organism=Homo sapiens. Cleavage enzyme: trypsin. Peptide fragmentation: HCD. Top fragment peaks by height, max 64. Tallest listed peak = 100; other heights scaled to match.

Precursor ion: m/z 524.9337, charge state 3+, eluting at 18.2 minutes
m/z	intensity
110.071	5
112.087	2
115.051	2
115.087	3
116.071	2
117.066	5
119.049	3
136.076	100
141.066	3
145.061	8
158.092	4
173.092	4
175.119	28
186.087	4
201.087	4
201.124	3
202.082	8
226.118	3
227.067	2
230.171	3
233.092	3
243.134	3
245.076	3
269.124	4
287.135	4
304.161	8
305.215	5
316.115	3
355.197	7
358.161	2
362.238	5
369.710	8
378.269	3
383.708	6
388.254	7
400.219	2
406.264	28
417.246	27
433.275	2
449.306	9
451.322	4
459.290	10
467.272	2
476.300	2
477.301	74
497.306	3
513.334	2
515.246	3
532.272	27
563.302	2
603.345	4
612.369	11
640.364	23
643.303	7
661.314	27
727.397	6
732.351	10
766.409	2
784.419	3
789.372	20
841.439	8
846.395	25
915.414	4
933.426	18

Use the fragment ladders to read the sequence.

From precursor m/z 524.9337 and charge 3+, the neutral mass comes to 1571.779 Da.

y ladder (C-terminus first), start = water + proton (19.018):
y1 175.119: +156.101 = R
y2 304.161: +129.042 = E
y3 417.246: +113.085 = L/I
y4 532.272: +115.026 = D
y5 661.314: +129.042 = E
y6 732.351: +71.037 = A
y7 789.372: +57.021 = G
y8 846.395: +57.023 = G
y9 933.426: +87.031 = S
MH+ - last y ion: 639.36 = an open gap

b-ion ladder, read starting at the N-terminus, from a single proton (1.007):
b1 406.264: +405.257 = T with the terminal +304.21
b2 477.301: +71.037 = A
b3 640.364: +163.063 = Y
b4 727.397: +87.033 = S
b5 784.419: +57.022 = G
b6 841.439: +57.020 = G

Peptide matched to the spectrum: (tmtpro)-TAYSGGAEDLER, computed mass 1571.775 Da. Telling L from I takes more than these masses.

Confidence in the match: 0.99
Peak annotations:
136.076  immonium Y
477.301  b2
175.119  y1
406.264  b1
417.246  y3
661.314  y5
532.272  y4
846.395  y8
640.364  b3
789.372  y7
933.426  y9
612.369  a3
732.351  y6
459.290  b2-H2O
449.306  a2
202.082  internal SGG
304.161  y2
145.061  internal SG
841.439  b6
643.303  y5-H2O
727.397  b4
305.215  tag ion
117.066  internal SG-CO
287.135  y2-NH3
201.087  internal AE
173.092  internal AE-CO
158.092  y1-NH3
915.414  y9-H2O
186.087  internal GGA
378.269  a1
316.115  internal AED
784.419  b5
515.246  y4-NH3
245.076  internal ED
243.134  internal LE
358.161  y6-NH3^2+
400.219  y3-NH3
115.051  internal GG
112.087  immonium R-NH3
766.409  b5-H2O
227.067  internal ED-H2O